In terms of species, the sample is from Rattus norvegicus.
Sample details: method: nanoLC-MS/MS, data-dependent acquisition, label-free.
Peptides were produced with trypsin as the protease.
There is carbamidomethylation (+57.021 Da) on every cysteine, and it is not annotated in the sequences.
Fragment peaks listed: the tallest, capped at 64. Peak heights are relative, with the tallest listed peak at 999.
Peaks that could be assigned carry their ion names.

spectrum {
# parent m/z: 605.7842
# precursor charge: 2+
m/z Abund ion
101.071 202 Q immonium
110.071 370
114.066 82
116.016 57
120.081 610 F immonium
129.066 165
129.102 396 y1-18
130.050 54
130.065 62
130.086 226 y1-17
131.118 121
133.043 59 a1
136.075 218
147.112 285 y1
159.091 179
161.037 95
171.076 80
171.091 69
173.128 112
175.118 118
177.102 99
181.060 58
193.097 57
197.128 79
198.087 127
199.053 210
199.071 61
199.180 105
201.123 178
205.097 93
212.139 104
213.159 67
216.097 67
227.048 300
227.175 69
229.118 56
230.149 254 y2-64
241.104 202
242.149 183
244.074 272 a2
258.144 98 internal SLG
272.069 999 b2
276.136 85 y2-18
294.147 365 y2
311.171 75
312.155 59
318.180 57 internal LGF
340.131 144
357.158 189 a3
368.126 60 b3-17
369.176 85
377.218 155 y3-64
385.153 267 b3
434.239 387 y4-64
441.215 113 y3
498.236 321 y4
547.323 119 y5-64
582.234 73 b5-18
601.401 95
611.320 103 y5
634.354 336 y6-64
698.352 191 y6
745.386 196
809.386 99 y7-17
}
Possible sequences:
1. CQ(-nh3)LQSLGFM(ox)K (confidence 75%)